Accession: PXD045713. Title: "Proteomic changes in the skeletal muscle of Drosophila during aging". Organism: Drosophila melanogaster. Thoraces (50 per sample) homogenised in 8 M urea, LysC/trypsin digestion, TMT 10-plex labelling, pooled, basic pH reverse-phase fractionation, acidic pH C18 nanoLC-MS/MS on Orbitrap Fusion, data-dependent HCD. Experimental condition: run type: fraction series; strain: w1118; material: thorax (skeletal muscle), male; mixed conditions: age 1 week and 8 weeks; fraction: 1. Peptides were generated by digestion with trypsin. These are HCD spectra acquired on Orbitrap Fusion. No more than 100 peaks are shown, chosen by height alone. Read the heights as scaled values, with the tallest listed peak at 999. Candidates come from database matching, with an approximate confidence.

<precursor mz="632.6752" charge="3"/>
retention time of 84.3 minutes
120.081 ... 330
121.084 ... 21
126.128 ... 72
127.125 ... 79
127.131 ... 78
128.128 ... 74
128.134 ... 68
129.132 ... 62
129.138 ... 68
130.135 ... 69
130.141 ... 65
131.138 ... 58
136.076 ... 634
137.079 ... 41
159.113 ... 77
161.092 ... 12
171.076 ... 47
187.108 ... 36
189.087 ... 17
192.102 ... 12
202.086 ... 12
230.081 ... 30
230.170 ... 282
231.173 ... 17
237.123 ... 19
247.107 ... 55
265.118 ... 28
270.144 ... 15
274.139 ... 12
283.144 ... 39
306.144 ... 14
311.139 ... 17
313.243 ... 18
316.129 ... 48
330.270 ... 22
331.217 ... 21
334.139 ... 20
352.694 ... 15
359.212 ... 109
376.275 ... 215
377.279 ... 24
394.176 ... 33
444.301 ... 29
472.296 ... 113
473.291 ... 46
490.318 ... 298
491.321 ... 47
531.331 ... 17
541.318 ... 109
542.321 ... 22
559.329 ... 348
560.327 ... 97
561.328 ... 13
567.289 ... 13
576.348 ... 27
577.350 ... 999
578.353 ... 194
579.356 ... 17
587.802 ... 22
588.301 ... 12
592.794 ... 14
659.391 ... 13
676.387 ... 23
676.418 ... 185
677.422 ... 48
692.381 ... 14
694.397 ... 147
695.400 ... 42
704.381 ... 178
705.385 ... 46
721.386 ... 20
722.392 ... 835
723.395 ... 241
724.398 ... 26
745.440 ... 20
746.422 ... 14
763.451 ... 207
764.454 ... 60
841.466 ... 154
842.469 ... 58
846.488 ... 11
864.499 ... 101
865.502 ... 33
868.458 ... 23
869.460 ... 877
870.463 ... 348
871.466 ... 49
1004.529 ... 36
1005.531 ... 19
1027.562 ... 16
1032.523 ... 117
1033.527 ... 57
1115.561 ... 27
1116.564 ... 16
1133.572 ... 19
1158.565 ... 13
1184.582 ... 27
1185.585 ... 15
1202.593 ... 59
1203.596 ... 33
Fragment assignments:
376.275	y1
490.318	y2
577.350	y3
676.418	y4
763.451	y5
864.499	y6
1027.562	y7
359.212	b1
472.296	b2
559.329	b3
722.392	b4
869.460	b5
1032.523	b6
1133.572	b7
473.291	y2-NH3
659.391	y4-NH3
745.440	y5-H2O
746.422	y5-NH3
846.488	y6-H2O
541.318	b3-H2O
704.381	b4-H2O
1115.561	b7-H2O
1202.593	b8-H2O
331.217	a1
444.301	a2
531.331	a3
694.397	a4
841.466	a5
1004.529	a6
159.113	int. SV-CO
161.092	int. TS-CO
171.076	int. TS-H2O
187.108	int. SV
189.087	int. TS
237.123	int. YT-CO
247.107	int. YT-H2O
265.118	int. YT
274.139	int. SVS
283.144	int. YF-CO
311.139	int. YF
120.081	F immonium
136.076	Y immonium
230.170	tag ion
126.128	reporter ion
127.125	reporter ion
127.131	reporter ion
128.128	reporter ion
128.134	reporter ion
129.132	reporter ion
129.138	reporter ion
130.135	reporter ion
130.141	reporter ion
131.138	reporter ion
121.084	F immonium iso1
137.079	Y immonium iso1
231.173	tag ion iso1
377.279	y1 iso1
491.321	y2 iso1
542.321	b3-H2O iso1
560.327	b3 iso1
561.328	b3 iso2
578.353	y3 iso1
579.356	y3 iso2
677.422	y4 iso1
695.400	a4 iso1
705.385	b4-H2O iso1
723.395	b4 iso1
724.398	b4 iso2
764.454	y5 iso1
842.469	a5 iso1
865.502	y6 iso1
870.463	b5 iso1
871.466	b5 iso2
1005.531	a6 iso1
1033.527	b6 iso1
1116.564	b7-H2O iso1
1203.596	b8-H2O iso1
Top hit: [+229.1629]-EISYFYTSVSNK[+229.1629]
Conf.: almost certain, 99%
Modifications: a TMT 6/10/11-plex tag on the N-terminus and a TMT 6/10/11-plex tag on K12
Calculated monoisotopic mass: 1895.0082 Da
Error: -2.3 ppm
Cleavages seen: 11 of 11
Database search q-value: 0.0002
Residues whose order the peaks leave open: none